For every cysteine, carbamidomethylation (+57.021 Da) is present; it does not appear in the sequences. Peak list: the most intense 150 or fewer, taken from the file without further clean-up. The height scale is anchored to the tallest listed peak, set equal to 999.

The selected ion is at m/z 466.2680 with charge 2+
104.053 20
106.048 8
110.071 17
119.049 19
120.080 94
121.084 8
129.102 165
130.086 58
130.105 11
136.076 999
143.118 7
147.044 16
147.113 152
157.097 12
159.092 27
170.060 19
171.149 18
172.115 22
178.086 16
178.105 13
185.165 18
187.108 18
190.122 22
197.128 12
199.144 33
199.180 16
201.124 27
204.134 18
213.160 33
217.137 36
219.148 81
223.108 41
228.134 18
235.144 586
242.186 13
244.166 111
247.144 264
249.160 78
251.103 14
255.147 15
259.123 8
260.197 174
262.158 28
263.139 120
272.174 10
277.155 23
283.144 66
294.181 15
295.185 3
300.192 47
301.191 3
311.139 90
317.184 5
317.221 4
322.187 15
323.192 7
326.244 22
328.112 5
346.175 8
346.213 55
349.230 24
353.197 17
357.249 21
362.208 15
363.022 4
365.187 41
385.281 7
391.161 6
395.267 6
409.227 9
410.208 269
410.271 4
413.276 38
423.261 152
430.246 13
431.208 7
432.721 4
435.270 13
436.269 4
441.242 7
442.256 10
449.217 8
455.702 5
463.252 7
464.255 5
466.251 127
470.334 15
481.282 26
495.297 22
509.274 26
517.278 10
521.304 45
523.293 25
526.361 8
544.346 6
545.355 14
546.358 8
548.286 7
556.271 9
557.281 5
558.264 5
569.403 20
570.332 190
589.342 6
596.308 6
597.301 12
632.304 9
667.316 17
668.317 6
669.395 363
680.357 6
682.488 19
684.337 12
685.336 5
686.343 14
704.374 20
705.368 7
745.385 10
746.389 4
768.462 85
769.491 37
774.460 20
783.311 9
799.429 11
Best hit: YVVFYIK
Confidence: 0.99
Mods: none
Molecular formula: C49H70N8O10
Calculated monoisotopic mass: 930.5215 Da
Precursor mass error: -0.0 ppm
Matched intensity: 72%
Backbone bonds with an ion: 6 of 6
Ions assigned: 147.113 [y1], 260.197 [y2], 423.261 [y3], 570.332 [y4], 669.395 [y5], 768.462 [y6], 263.139 [b2], 362.208 [b3], 509.274 [b4], 129.102 [y1-H2O], 130.086 [y1-NH3], 242.186 [y2-H2O], 277.155 [y4-NH3++], 235.144 [a2], 481.282 [a4], 171.149 [int. VV-CO], 199.144 [int. VV], 219.148 [int. VF-CO], 247.144 [int. VF], 283.144 [int. FY-CO], 311.139 [int. FY], 346.213 [int. VVF], 410.208 [int. VFY], 523.293 [int. VFYI], 120.080 [imm. F], 136.076 [imm. Y], 121.084 [imm. F isotope], 130.105 [y1-H2O isotope]

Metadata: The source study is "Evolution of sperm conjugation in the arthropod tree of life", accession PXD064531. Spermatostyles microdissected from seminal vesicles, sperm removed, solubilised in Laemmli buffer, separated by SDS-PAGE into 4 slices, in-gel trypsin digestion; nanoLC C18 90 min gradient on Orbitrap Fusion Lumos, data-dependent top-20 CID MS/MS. Experimental condition: organism: Cuerna striata; material: spermatostyles (pooled from several males); extract: SDS-PAGE gel slice, in-gel tryptic digest; fraction: gel slice 3. Proteins were subjected to digestion with trypsin. MS instrument: Orbitrap Fusion Lumos.